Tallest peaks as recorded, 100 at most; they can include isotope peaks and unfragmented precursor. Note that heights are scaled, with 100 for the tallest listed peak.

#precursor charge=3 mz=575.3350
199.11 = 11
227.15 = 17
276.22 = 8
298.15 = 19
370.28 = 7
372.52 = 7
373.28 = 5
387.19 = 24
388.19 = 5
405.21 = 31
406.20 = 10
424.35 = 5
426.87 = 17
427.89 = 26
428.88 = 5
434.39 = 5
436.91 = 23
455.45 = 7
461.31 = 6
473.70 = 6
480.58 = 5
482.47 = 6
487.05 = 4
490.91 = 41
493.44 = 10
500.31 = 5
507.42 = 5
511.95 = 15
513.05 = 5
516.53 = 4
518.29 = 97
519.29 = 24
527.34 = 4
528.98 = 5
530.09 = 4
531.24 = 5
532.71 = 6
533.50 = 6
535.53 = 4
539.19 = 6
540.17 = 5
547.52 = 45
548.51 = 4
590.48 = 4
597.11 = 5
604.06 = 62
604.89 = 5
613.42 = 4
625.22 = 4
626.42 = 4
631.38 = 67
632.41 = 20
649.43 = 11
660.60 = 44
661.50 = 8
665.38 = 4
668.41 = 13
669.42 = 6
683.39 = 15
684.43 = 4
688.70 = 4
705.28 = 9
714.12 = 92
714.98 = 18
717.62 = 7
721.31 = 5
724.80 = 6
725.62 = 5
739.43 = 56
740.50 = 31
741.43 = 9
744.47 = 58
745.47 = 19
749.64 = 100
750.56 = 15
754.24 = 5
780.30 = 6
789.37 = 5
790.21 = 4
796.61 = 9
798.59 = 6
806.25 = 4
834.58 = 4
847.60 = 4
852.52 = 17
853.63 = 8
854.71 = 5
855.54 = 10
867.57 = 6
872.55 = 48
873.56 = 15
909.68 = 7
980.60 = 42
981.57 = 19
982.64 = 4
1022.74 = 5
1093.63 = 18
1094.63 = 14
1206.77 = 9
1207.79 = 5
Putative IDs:
1. LLAPGTDAIQLLIEEK (confidence 99%)
Molecular formula: C78H134N18O25 | Share of listed intensity explained: 76% | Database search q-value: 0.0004 | Organism: Mesomycoplasma hyopneumoniae | Neutral mass: 1722.983 Da | Residues whose order the peaks leave open: G5-D7, E15-K16
Labelled peaks:
749.64: y14++
518.29: y4
714.12: y13++
631.38: y5
604.06: b12++
744.47: y6
739.43: b8
872.55: y7
547.52: b11++
660.60: b13++
980.60: b10
490.91: b10++
740.50: b8 isotope
405.21: y3
387.19: y3-H2O
519.29: y4 isotope
436.91: y7++
632.41: y5 isotope
298.15: b3
981.57: b10 isotope
745.47: y6 isotope
1093.63: b11
426.87: b9++
227.15: b2
852.52: b9
873.56: y7 isotope
1094.63: b11 isotope
668.41: b7
199.11: a2
406.20: y3 isotope
493.44: y8++
855.54: y7-NH3
1206.77: b12
853.63: b9 isotope
276.22: y2
370.28: b8++
669.42: b7 isotope
1207.79: b12 isotope
500.31: y4-H2O
528.98: y9++
665.38: y12++
613.42: y5-H2O

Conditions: Organisms in this study: Mesomycoplasma hyopneumoniae 232 and Mycoplasma feriruminatoris. Experimental condition: strain: 232; material: cells; medium: Hayflick medium without glucose with 0.5% sodium pyruvate; time: 48 h growth. The peptides result from digestion with trypsin. Instrument: LTQ Orbitrap Velos; fragmentation: CID. Low-resolution MS/MS; allow 0.5 m/z on fragment masses.